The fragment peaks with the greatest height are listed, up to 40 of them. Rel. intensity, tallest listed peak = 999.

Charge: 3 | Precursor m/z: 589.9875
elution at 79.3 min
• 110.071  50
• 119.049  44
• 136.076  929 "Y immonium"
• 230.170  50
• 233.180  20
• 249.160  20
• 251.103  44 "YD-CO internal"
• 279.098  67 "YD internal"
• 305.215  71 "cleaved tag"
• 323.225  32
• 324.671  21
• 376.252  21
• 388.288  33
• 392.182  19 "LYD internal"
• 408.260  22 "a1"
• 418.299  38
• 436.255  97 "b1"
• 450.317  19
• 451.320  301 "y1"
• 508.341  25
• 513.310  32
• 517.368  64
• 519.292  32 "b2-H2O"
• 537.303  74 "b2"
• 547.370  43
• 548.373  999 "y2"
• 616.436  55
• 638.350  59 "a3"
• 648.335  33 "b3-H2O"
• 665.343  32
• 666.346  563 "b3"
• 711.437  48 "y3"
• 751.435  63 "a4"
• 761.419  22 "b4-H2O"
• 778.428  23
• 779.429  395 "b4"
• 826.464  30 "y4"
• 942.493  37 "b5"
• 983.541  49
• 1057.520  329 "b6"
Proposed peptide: (tmtpro)-MTELYDYPK(tmtpro), confident
Modifications: a TMTpro tag on the N-terminus and a TMTpro tag on K9; Chemical formula: C69[13C]14H128N12[15N]4O23S; Precursor mass error: -0.2 ppm; Matched intensity: 86%; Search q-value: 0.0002; Source protein: Prolyl endopeptidase (Prep, O70196); Residues: 67-75; Species: Rattus norvegicus; Neutral mass: 1766.941 Da; Residues the ladder does not order: none

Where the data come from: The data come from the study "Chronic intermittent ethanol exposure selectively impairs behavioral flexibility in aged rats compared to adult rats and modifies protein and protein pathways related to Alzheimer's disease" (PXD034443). The sample was taken from Rattus norvegicus. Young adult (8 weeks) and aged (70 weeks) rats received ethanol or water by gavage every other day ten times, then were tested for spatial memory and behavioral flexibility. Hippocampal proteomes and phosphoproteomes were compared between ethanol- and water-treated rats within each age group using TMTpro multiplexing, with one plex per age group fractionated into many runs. Experimental condition: material: hippocampus; time: young adult (8 weeks old at start); tmt mix: ethanol gavage and water gavage rats; fraction: 3. The protease here was trypsin. Recorded on Q Exactive HF.